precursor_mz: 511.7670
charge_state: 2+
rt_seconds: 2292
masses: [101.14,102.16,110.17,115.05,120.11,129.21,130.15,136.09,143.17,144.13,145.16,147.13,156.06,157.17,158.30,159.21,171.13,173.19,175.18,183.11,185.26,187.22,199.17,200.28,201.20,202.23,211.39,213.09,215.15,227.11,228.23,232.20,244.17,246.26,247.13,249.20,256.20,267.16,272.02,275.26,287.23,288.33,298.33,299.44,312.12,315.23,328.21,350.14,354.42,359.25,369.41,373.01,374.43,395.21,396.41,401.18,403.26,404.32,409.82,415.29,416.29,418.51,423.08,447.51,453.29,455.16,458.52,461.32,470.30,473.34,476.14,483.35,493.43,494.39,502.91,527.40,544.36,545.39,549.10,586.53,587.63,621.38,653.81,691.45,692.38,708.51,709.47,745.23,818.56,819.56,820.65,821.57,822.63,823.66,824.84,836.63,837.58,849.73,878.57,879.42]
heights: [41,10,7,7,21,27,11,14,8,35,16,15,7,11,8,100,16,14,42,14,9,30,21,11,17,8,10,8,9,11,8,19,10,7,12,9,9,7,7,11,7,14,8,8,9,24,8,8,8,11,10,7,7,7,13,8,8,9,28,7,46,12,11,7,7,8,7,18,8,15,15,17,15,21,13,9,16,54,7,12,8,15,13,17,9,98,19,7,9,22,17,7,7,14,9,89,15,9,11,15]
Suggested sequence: SVQYEGALR
Match confidence: 99%
Not ruled out: none
Mods: none; Monoisotopic mass: 1021.5193 Da; Precursor mass error: +0.2 ppm; Matched intensity: 41%; Protein: Uncharacterized protein (DR_1135, Q9RV94); Protein's organism: Deinococcus radiodurans; Order not shown by the fragments: S1-V2
Fragment assignments: 136.09 = Imm-Y; 157.17 = y1-H2O; 159.21 = a2; 175.18 = y1; 187.22 = b2; 287.23 = a3; 288.33 = y2; 298.33 = b3-NH3; 315.23 = b3; 359.25 = y3; 416.29 = y4; 461.32 = b4-NH3; 502.91 = precursor-H2O++; 527.40 = y5-H2O; 545.39 = y5; 691.45 = y6-NH3; 692.38 = y6-NH3 iso1; 708.51 = y6; 709.47 = y6 iso1; 836.63 = y7; 837.58 = y7 iso1

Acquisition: Cleavage enzyme: trypsin. Peptides were fragmented with HCD. MS2 resolution: low (0.5 m/z tolerance).